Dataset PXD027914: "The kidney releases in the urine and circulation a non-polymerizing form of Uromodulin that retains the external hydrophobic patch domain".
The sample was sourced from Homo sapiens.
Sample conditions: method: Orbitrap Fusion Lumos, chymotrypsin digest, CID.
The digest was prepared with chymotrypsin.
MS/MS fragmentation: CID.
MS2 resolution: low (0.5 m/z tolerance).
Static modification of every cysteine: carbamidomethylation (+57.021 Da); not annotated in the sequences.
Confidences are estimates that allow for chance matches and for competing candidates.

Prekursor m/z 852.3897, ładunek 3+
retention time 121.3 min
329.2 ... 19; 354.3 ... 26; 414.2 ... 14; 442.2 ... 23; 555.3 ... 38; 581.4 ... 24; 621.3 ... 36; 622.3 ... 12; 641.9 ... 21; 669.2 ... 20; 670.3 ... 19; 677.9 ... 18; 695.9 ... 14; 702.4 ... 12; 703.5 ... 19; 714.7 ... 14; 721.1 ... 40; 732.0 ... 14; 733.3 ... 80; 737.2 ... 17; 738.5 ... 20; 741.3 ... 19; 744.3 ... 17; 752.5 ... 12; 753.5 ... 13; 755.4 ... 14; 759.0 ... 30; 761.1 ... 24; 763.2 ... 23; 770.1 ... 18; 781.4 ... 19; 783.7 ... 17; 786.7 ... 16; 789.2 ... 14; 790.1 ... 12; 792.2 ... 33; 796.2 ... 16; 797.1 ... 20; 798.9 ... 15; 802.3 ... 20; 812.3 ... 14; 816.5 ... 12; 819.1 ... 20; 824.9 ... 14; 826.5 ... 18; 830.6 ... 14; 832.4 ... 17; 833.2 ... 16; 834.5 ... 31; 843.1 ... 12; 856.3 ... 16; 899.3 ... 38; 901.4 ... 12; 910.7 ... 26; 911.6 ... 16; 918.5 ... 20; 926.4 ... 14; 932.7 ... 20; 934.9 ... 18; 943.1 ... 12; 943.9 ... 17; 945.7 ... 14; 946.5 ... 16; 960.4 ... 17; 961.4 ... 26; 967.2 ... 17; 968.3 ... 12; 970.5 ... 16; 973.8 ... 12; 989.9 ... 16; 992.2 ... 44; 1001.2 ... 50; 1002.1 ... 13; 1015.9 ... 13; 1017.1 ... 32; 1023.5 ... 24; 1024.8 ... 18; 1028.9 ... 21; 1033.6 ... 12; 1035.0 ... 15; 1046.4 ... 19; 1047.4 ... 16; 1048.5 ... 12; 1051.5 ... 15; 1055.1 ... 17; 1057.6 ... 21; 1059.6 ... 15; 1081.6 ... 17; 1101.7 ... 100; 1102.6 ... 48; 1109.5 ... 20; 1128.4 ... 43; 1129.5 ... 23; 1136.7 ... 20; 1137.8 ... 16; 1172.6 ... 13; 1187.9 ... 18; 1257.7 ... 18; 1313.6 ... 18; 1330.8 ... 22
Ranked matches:
1. (pyro)-QGCLLDACQVQGHPGGLCPAVATY	0.99
PTMs: cyclisation to pyroglutamate on the N-terminus
Precursor mass error: +2.7 ppm
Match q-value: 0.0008
Taxon: Homo sapiens
Observed mass: 2554.147 Da
Fragment matches:
329.2	b(3)
354.3	y(3)
414.2	a(4)
442.2	b(4)
555.3	b(5)
621.3	y(6)
622.3	y(6) isotope
741.3	b(7)
781.4	y(7)
901.4	b(8)
1001.2	y(19)++
1057.6	y(20)++
1101.7	b(21)++
1313.6	b(12)